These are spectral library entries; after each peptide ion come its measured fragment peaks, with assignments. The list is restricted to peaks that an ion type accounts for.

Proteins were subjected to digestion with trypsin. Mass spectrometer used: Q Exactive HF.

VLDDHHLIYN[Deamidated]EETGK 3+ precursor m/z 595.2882
(129.1022 100.0) [y_1-H2O]  (136.0755 31.9) [immonium Y]  (147.1124 16.2) [y_1]
(185.1646 55.8) [a_2]  (204.1342 16.0) [y_2]  (213.1595 17.6) [b_2]
(305.1812 26.4) [y_3]  (368.1194 11.7) [int DDH]  (416.2137 10.3) [y_4-H2O]
(434.2242 8.6) [y_4]  (505.1769 12.9) [int DDHH]  (563.2673 22.7) [y_5]
(602.7955 11.5) [y_10^2]  (671.3237 21.1) [y_11^2]  (678.2909 29.7) [y_6]
(717.3275 16.7) [b_6]  (728.8405 11.7) [y_12^2]  (777.3474 12.8) [y_13-H2O^2]
(777.8497 14.8) [y_13-H2O^2+i]  (786.3513 31.0) [y_13^2]  (823.3529 10.4) [y_7-H2O]
(830.4127 17.8) [b_7]  (833.8857 12.2) [y_14-H2O^2]  (841.3566 47.1) [y_7]
(842.8925 36.4) [y_14^2]  (954.4393 18.6) [y_8]  (1067.5247 21.7) [y_9]
(1204.5822 17.1) [y_10]
Chance of being right: 0.99

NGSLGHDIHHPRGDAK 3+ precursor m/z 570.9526
(129.1022 21.2) [y_1-H2O]  (144.0765 9.0) [a_2]  (147.1127 9.7) [y_1]
(172.0714 25.9) [b_2]  (218.1498 66.6) [y_2]  (241.0930 27.0) [b_3-H2O]
(259.1034 15.4) [b_3]  (390.7080 19.2) [y_7^2]  (426.2097 13.3) [int PRGD]
(513.9294 17.0) [y_14^3]  (515.7798 24.8) [y_9^2]  (565.2778 63.9) [p-NH3^3]
(641.8217 28.7) [y_11^2]  (643.3532 53.8) [y_6]  (661.3278 17.0) [b_12^2]
(670.3342 100.0) [y_12^2]  (726.8730 25.0) [y_13^2]  (727.3782 37.0) [y_13^2+i]
(738.8448 26.2) [b_14-NH3^2]  (747.3516 51.3) [b_14^2]  (747.8519 55.0) [b_14^2+i]
(770.3919 33.3) [y_14^2]  (770.8903 36.3) [y_14^2+i]  (780.4106 26.6) [y_7]
(798.9044 33.6) [y_15^2]
Chance of being right: 0.99

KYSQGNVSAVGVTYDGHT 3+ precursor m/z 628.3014
(136.0756 25.4) [immonium Y]  (257.1243 16.5) [y_2]  (258.1444 16.9) [int VSA]
(314.1454 15.2) [y_3]  (423.7092 12.6) [b_8-H2O^2]  (429.1734 16.3) [y_4]
(574.2255 27.9) [y_5-H2O]  (592.2359 52.4) [y_5]  (675.2725 23.0) [y_6-H2O]
(678.3201 16.7) [b_6]  (693.2827 100.0) [y_6]  (777.3865 16.6) [b_7]
(792.3481 21.9) [y_7]  (831.3611 40.2) [y_8-H2O]  (846.4106 29.4) [b_8-H2O]
(849.3754 96.1) [y_8]  (864.4215 16.0) [b_8]  (917.4487 18.0) [b_9-H2O]
(918.4337 12.9) [b_9-NH3]  (935.4570 79.0) [b_9]  (1034.5272 21.4) [b_10]
(1091.5480 34.3) [b_11]
Chance of being right: 0.99